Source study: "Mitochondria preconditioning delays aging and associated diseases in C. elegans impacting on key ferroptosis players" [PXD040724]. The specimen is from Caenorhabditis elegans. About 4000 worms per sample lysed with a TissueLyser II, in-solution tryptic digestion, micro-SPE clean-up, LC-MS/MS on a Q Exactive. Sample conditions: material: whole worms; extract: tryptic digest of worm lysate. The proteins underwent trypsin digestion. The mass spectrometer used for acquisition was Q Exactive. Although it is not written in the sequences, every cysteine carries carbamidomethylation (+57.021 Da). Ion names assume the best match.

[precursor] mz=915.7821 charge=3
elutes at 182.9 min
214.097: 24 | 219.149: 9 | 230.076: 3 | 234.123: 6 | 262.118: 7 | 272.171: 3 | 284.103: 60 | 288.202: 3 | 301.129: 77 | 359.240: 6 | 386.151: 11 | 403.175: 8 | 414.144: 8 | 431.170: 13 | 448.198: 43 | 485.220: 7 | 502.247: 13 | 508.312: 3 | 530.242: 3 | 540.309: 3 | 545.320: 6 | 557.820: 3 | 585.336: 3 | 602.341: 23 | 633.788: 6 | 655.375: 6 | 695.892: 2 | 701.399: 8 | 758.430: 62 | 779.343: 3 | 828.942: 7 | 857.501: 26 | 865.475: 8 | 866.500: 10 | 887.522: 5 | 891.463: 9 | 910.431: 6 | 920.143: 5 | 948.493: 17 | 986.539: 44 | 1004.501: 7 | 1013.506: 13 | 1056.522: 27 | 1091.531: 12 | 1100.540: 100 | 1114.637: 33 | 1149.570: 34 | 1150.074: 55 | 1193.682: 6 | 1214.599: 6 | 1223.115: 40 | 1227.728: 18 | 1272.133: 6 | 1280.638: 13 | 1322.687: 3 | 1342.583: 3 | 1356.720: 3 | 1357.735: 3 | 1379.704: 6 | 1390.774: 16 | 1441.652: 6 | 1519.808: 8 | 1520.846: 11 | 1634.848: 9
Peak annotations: y2 = 288.202, y3 = 359.240, y4 = 545.320, y5 = 602.341, y6 = 701.399, y7 = 758.430, y8 = 857.501, y9 = 986.539, y10 = 1114.637, y10++ = 557.820, y11 = 1227.728, y12 = 1390.774, y12++ = 695.892, y13 = 1519.808, y14 = 1634.848, y15++ = 891.463, y16++ = 948.493, y18++ = 1056.522, y20++ = 1149.570, y21++ = 1223.115, b2 = 301.129, b3 = 448.198, y17-NH3++ = 1004.501, y19-NH3++ = 1091.531, y21-NH3++ = 1214.599, b2-NH3 = 284.103, b3-NH3 = 431.170, b4-NH3 = 530.242, int. NF-CO = 234.123, int. NF = 262.118, y20++ M+1 = 1150.074
Likeliest peptide: WNFVSSENFDEYLKEVGVGWAIR
Match confidence: firm, 99%
Calculated monoisotopic mass: 2744.3235 Da | Precursor error: +0.4 ppm | Backbone bonds with an ion: 18 of 22 | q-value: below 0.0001 | From protein: Fatty acid-binding protein homolog 9 (lbp-9, Q965W1) | Location: 26-48